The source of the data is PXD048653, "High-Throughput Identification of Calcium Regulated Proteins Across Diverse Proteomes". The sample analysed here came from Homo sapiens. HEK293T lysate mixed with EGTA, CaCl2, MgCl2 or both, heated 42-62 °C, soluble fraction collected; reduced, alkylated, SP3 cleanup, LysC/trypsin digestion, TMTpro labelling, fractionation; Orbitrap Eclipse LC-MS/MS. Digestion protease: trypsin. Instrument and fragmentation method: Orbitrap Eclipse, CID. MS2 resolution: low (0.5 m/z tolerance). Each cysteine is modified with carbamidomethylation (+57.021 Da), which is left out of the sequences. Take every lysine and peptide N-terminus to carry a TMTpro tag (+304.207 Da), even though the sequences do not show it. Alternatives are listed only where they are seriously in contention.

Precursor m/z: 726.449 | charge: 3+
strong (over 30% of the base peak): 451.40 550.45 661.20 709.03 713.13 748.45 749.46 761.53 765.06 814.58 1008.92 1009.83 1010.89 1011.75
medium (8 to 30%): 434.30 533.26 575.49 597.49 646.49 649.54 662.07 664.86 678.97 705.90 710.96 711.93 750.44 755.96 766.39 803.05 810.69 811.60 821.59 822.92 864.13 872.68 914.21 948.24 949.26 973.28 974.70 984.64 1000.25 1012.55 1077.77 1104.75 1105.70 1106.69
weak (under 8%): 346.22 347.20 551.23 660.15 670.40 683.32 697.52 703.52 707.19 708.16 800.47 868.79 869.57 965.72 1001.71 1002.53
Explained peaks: 451.40 (y1 +K), 550.45 (y2 +V), 649.54 (y3 +V), 821.59 (y5 +TA), 984.64 (y6 +Y), 709.03 (y7^2 +K), 766.39 (y8^2 +D), 872.68 (y10^2 +VI), 434.30 (b1 +E), 533.26 (b2 +V), 646.49 (b3 +I), 761.53 (b4 +D), 597.49 (b5^2 +K), 678.97 (b6^2 +Y), 765.06 (b8^2 +TA), 814.58 (b9^2 +V), 703.52 (y4-NH3), 755.96 (b8-H2O^2)
First choice: EVIDKYTAVVK, probability 0.99
Monoisotopic mass: 2176.3289 Da; Matched intensity: 31%; Cleavages seen: 9 of 10; Source protein: DNA/RNA-binding protein KIN17 (KIN, O60870); Residues: 307-317; Observed mass: 2176.325 Da; Stretches of unproven order: T7-A8